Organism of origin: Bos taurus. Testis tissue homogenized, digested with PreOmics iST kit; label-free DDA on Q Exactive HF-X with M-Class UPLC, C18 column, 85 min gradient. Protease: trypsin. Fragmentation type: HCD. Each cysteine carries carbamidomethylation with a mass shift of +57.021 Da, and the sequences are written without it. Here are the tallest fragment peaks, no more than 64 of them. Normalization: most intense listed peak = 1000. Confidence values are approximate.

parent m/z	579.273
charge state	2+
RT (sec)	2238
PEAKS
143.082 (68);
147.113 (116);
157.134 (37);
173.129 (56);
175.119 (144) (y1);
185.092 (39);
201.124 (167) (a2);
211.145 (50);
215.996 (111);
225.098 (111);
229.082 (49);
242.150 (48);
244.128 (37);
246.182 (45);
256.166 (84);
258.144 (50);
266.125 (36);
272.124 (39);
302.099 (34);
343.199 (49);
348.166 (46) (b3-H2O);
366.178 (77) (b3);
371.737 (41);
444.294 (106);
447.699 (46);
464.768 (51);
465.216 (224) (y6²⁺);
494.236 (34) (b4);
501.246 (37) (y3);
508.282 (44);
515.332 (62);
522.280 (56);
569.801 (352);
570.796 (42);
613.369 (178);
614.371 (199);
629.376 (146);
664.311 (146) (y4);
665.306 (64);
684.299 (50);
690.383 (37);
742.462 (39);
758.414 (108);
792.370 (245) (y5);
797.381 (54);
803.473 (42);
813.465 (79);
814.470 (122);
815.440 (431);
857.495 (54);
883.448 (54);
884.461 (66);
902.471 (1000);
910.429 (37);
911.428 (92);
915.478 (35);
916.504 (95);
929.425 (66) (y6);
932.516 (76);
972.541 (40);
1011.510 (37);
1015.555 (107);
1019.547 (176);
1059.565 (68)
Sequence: DLHQYYYR (99%)
Theoretical neutral mass: 1156.5302 Da
Bond coverage: 5 of 7
Protein match: N-sulfoglucosamine sulfohydrolase (SGSH, E1BFX4)
Residues: 434-441
Species: Bos taurus
Stretches of unproven order: D1-L2
Likely also present: AAISGENAGLVR (2+), giving b2 143.082, b3 256.166, b4 343.199, y4 444.294, y5 515.332, y6 629.376, y7 758.414, y8 815.440, y9 902.471, y10 1015.555